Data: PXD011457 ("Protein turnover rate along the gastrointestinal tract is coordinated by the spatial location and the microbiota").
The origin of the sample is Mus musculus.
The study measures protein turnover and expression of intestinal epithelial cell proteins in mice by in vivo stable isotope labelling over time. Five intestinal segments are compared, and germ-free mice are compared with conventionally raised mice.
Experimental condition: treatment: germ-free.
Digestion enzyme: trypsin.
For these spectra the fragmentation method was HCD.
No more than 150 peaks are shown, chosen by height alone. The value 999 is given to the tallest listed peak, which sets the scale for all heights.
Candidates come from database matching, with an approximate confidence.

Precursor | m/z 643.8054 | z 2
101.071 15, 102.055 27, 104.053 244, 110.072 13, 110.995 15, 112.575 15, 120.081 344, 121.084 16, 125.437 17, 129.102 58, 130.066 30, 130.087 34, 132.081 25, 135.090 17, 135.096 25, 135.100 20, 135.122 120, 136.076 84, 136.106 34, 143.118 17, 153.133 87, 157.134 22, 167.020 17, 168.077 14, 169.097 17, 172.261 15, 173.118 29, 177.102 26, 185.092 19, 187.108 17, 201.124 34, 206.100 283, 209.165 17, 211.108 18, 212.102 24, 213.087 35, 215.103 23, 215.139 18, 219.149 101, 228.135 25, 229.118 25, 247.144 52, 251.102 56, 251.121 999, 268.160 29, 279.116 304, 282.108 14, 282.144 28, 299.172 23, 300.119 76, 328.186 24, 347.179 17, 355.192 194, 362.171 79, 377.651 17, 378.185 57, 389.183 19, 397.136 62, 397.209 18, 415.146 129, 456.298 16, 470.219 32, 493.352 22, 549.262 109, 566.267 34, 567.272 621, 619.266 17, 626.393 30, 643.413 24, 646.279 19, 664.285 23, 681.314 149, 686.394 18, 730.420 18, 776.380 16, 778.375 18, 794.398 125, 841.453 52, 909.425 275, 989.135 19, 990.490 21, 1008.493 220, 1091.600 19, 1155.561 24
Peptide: MFVDLNPDSDK[Label:13C(6)] (confidence 0.99)
PTMs: a heavy SILAC label on K11
Monoisotopic mass: 1285.5956 Da
Precursor error: +0.5 ppm
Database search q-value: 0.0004
Order not fixed by the main ion series: none
Annotation: 104.053 -> M immonium | 120.081 -> F immonium | 121.084 -> F immonium isotope | 135.122 -> y1-H2O | 136.106 -> y1-NH3 | 153.133 -> y1 | 185.092 -> internal PD-CO | 187.108 -> internal VD-CO | 201.124 -> internal DL-CO | 212.102 -> internal NP | 213.087 -> internal PD | 215.103 -> internal VD | 219.149 -> internal FV-CO | 228.135 -> internal LN | 229.118 -> internal DL | 247.144 -> internal FV | 251.121 -> a2 | 268.160 -> y2 | 279.116 -> b2 | 282.108 -> internal PDS-H2O | 300.119 -> internal PDS | 328.186 -> internal VDL | 355.192 -> y3 | 362.171 -> internal FVD | 378.185 -> b3 | 415.146 -> internal PDSD | 470.219 -> y4 | 549.262 -> y5-H2O | 567.272 -> y5 | 664.285 -> y6-NH3 | 681.314 -> y6 | 776.380 -> y7-H2O | 794.398 -> y7 | 909.425 -> y8 | 990.490 -> y9-H2O | 1008.493 -> y9 | 1155.561 -> y10